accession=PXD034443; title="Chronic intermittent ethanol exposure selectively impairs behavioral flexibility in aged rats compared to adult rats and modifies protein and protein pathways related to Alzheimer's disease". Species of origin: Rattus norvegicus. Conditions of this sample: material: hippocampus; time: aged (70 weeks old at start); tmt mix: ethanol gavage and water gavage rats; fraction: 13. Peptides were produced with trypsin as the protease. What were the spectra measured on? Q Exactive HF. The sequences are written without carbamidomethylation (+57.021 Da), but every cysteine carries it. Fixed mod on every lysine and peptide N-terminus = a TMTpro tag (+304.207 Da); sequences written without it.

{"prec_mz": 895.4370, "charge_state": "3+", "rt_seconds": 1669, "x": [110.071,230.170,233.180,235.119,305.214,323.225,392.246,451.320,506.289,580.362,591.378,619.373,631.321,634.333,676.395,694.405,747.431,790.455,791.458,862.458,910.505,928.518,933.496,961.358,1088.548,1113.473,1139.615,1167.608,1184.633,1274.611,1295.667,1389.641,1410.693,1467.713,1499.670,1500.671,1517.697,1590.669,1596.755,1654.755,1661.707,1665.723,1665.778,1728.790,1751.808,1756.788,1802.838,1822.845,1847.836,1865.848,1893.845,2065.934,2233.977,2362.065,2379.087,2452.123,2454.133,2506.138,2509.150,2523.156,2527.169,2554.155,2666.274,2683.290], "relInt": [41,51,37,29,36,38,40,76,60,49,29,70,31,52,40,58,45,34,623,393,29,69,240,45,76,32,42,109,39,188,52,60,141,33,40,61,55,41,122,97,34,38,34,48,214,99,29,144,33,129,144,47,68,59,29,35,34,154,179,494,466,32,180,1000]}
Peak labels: immonium H (110.071), internal-PH (235.119), cleaved tag (305.214), b1 (392.246), y1 (451.320), b2 (506.289), y2 (580.362), a3 (591.378), b3 (619.373), b4 (676.395), y3 (694.405), b5 (747.431), y4 (791.458), b6 (862.458), y5-H2O (910.505), y5 (928.518), b7 (933.496), y6 (1088.548), a9 (1139.615), b9 (1167.608), y8 (1274.611), b10 (1295.667), y9 (1389.641), b11 (1410.693), b12 (1467.713), y10-NH3 (1500.671), y10 (1517.697), b13 (1596.755), y11 (1654.755), a14 (1728.790), y12 (1751.808), b14 (1756.788), y13 (1822.845), a15 (1865.848), b15 (1893.845), y16 (2065.934), b18 (2233.977)
Candidate peptides:
1) SNLGADAPHQN[Deamidated]GECHPNEK (99%)
Modified residues: deamidation on N11 | Elemental formula: C99[13C]14H176N30[15N]4O39S | Explained intensity: 54% | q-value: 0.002 | Protein: Heat shock protein 105 kDa (Hsph1, Q66HA8) | Position in protein: 832-850 | Organism: Rattus norvegicus | Residues the ladder does not order: none